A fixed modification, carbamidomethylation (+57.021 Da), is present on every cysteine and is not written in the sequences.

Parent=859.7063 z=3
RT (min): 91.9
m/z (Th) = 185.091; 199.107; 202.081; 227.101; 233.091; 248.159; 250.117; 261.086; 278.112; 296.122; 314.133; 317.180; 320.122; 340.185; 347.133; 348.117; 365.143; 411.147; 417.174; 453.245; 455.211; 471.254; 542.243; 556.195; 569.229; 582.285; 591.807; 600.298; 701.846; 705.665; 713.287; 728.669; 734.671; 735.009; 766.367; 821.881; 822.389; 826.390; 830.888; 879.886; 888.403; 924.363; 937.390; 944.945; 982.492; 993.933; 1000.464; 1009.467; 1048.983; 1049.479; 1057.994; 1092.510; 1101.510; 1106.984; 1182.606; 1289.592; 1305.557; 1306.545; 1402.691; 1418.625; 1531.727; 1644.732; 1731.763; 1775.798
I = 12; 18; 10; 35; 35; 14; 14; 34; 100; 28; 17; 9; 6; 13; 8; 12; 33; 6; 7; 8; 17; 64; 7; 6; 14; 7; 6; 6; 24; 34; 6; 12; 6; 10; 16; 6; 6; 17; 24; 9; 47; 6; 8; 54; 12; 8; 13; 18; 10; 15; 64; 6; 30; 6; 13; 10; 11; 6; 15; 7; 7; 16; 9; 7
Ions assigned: 248.159 = y2 +TK, 569.229 = y5 +PGS[+79.9663], 924.363 = y8 +PEE, 879.886 = y15++, 937.390 = y16++ +D, 993.933 = y17++ +L, 1106.984 = y19++ +PE, 278.112 = b2 +YN, 365.143 = b3 +S, 317.180 = y3-H3PO4, 471.254 = y5-H3PO4, 600.298 = y6-H3PO4, 826.390 = y8-H3PO4, 982.492 = y9-H3PO4, 1182.606 = y11-H3PO4, 591.807 = y11-H3PO4++, 1402.691 = y13-H3PO4, 701.846 = y13-H3PO4++, 1531.727 = y14-H3PO4, 766.367 = y14-H3PO4++, 830.888 = y15-H3PO4++, 1775.798 = y16-H3PO4, 888.403 = y16-H3PO4++, 944.945 = y17-H3PO4++, 1009.467 = y18-H3PO4++, 1057.994 = y19-H3PO4++, 1101.510 = y20-H3PO4++, 261.086 = b2-NH3, 347.133 = b3-H2O, 348.117 = b3-NH3, 250.117 = a2, 185.091 = int(SP), 199.107 = int(PE-CO), 202.081 = int(NS), 227.101 = int(PE), 296.122 = int(SPE-H2O), 314.133 = int(SPE), 340.185 = int(PEL), 455.211 = int(PELD)
Sequence: YNSPELDEEGYSIRPEEPGS[+79.9663]TK (prob. 95%)
Modified residues: phosphorylation on S20 | Formula: C107H162N27O45P | Explained intensity: 76% | Cleavages seen: 8 of 21 | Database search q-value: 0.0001 | Measured neutral mass: 2576.097 Da | Order not fixed by the main ion series: Y1-N2, P4-E5, E8-R14, P15-E17, P18-S20, T21-K22

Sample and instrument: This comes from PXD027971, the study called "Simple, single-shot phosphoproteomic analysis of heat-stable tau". The study's record names Macaca mulatta and Rattus norvegicus. Experimental condition: material: dorsolateral prefrontal cortex; time: 7 years of age; age group: young; extract: heat-stable fraction, TiO2 phosphopeptide enrichment. The peptides come from proteins digested with trypsin. The experiment used Q Exactive as its mass spectrometer.